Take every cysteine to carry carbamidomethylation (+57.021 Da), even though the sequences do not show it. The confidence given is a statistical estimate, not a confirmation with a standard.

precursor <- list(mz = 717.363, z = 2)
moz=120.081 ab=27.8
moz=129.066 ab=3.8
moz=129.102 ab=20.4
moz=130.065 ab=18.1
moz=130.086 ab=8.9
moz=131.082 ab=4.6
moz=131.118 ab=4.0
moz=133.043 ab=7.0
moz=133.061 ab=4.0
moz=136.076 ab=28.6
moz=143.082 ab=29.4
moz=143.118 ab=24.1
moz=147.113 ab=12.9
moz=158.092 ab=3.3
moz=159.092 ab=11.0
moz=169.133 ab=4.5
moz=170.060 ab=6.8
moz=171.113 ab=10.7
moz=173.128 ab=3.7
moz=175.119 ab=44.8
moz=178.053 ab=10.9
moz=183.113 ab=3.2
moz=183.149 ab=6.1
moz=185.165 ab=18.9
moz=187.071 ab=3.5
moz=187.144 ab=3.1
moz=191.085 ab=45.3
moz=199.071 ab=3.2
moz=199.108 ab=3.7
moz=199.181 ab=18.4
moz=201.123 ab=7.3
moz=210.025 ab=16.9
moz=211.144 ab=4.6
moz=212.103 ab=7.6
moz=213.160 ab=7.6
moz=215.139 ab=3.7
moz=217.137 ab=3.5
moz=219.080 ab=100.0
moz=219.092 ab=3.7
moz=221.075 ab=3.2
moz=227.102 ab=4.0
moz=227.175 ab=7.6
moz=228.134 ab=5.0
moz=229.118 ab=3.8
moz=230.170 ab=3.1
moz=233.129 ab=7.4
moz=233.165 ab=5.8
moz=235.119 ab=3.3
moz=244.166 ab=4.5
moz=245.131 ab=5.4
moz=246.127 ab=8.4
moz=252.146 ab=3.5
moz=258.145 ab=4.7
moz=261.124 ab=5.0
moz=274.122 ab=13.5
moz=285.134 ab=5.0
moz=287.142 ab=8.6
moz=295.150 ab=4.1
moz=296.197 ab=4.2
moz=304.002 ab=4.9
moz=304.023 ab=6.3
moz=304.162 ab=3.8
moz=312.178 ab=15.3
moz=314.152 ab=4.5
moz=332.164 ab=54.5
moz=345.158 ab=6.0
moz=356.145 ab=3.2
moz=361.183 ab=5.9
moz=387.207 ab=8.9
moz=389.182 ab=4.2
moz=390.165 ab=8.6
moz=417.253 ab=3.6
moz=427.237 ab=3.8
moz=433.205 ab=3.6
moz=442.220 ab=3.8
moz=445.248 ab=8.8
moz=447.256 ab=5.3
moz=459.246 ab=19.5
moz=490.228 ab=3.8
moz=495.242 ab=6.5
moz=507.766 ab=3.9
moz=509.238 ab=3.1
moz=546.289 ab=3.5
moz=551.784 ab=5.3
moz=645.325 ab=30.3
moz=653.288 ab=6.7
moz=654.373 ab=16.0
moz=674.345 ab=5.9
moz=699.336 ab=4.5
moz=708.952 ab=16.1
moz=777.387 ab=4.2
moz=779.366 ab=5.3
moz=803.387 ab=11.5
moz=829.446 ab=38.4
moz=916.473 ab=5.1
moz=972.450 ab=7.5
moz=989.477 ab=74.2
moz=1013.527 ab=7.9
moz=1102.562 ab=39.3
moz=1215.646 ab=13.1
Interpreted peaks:
- 219.08: b2
- 989.48: y7
- 332.16: b3
- 191.09: a2
- 175.12: y1
- 1102.56: y8
- 829.45: y6
- 645.33: y4
- 120.08: imm F
- 459.25: y3
- 199.18: int(LL-CO)
- 312.18: y2
- 274.12: int(LC)
- 1215.65: y9
- 159.09: imm W
- 387.21: int(LLC)
- 445.25: b4
- 246.13: int(LC-CO)
- 227.18: int(LL)
- 972.45: y7-NH3
- 133.04: imm C(cam)
- 495.24: y7++
- 345.16: int(CLA)
- 245.13: int(ML)
- 551.78: y8++
- 285.13: int(FH)
- 314.15: b3-H2O
- 699.34: y5-NH3
- 295.15: y2-NH3
- 442.22: y3-NH3
- 427.24: b4-H2O
- 417.25: a4
- 217.14: int(ML-CO)
- 158.09: y1-NH3
Peptide matches: {"SMLLCLAWFHR": "confident"}
PTMs: only the fixed ones
Molecular formula: C66H100N18O14S2
Source protein: Oocyte-expressed protein homolog (OOEP, A6NGQ2)
Species: Homo sapiens
Stretches of unproven order: S1-M2, L6-A7

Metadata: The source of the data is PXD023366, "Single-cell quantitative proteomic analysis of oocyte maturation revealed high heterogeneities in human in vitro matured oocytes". The sample derives from Homo sapiens. Single-cell label-free proteomics compared human oocytes at the germinal vesicle (immature) stage with metaphase II oocytes matured in vitro or in vivo, to describe protein changes during maturation and heterogeneity of in vitro matured oocytes. Several oocytes were often taken from the same donor. Recorded for this sample: material: oocyte (single cell); time: germinal vesicle stage; treatment: none (immature). The sample was digested using trypsin. The instrument in this experiment was Q Exactive HF; ions were fragmented by HCD.